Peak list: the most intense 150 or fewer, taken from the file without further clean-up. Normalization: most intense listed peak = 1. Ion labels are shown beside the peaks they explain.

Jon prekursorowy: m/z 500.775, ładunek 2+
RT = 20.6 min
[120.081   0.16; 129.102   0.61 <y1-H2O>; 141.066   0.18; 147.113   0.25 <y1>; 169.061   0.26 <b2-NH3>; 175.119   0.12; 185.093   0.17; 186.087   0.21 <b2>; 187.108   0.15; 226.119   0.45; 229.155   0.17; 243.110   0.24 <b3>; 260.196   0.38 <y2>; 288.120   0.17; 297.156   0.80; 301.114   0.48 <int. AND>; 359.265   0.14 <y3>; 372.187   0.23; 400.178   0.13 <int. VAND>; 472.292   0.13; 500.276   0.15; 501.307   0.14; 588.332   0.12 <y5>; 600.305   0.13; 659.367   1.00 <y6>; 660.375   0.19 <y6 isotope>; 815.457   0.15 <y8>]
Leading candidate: ANGVANDVLK (high, 99%)
Calculated monoisotopic mass: 999.5349 Da; Cleavages seen: 7 of 9; Source protein: Uncharacterized protein (AFUA_4G09310, Q4WPH8); Precursor neutral mass: 999.535 Da; Specificity: one end was not made by the enzyme; Residues whose order the peaks leave open: A1-N2, N6-D7

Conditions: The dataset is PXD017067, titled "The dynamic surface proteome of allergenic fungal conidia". The proteins underwent trypsin digestion. The instrument was Q Exactive.